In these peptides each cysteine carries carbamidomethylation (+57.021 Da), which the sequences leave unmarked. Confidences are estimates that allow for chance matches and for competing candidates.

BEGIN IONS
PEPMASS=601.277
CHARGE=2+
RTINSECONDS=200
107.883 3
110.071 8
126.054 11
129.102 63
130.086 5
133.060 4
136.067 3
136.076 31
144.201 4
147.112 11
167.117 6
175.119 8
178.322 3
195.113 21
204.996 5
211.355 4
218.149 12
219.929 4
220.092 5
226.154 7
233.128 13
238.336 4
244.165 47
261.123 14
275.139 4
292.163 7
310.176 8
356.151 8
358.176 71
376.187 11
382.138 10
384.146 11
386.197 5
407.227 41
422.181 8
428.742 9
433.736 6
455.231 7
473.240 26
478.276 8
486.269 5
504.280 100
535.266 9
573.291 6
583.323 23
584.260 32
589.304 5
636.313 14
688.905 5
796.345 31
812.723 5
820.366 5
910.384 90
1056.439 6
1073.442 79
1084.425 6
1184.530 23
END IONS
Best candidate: KYNCTLCSR, firm, 99%
Elemental formula: C48H80N16O16S2; Monoisotopic mass: 1200.5380 Da; Intensity explained: 29%; Bonds covered: 7 of 8; Observed mass: 1200.539 Da; Order not fixed by the main ion series: C7-S8
Assigned peaks: y(7) at 910.384; y(8) at 1073.442; Y immonium at 136.076; y(6) at 796.345; y(5) at 636.313; y(4) at 535.266; y(1) at 175.119; y(3) at 422.181; b(2) at 292.163; b(2)-NH3 at 275.139

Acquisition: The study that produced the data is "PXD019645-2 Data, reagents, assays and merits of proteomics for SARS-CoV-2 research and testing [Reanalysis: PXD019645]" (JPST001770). The digest was prepared with trypsin. Measured on Orbitrap Fusion Lumos.